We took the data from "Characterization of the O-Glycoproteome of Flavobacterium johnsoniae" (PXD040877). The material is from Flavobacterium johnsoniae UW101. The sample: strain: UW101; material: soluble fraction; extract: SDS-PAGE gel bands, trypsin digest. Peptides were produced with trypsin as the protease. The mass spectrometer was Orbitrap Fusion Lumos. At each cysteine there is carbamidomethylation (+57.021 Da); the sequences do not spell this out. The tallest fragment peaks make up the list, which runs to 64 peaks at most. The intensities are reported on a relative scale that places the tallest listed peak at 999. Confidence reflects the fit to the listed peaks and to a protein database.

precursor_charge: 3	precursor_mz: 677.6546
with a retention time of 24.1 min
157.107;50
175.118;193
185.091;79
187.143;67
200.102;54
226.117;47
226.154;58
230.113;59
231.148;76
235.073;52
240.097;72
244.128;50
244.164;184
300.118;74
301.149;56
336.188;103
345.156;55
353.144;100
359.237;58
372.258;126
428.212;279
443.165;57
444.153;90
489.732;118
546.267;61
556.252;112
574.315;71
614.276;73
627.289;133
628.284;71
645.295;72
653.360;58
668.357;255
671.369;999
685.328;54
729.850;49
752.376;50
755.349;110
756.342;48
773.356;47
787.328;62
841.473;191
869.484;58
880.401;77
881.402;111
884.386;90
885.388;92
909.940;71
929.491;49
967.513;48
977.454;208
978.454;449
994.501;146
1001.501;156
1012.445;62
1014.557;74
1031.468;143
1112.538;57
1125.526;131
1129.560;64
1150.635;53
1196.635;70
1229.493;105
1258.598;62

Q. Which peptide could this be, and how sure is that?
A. {"QTACLAQEQCGIPSDKPK": "99%"}

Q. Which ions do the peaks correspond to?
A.
  244.164 y2
  372.258 y3
  574.315 y5
  671.369 y6
  336.188 y6++
  841.473 y8
  1001.501 y9
  1129.560 y10
  1258.598 y11
  230.113 b2
  301.149 b3
  645.295 b6
  773.356 b7
  226.154 y2-H2O
  653.360 y6-H2O
  1112.538 y10-NH3
  443.165 b4-H2O
  444.153 b4-NH3
  556.252 b5-H2O
  627.289 b6-H2O
  755.349 b7-H2O
  884.386 b8-H2O
  1012.445 b9-H2O
  1229.493 b11-H2O
  185.091 internal-PS
  200.102 internal-AQ
  244.128 internal-DK
  300.118 internal-PSD
  345.156 internal-ACL
  428.212 internal-PSDK
  885.388 b8-H2O 13C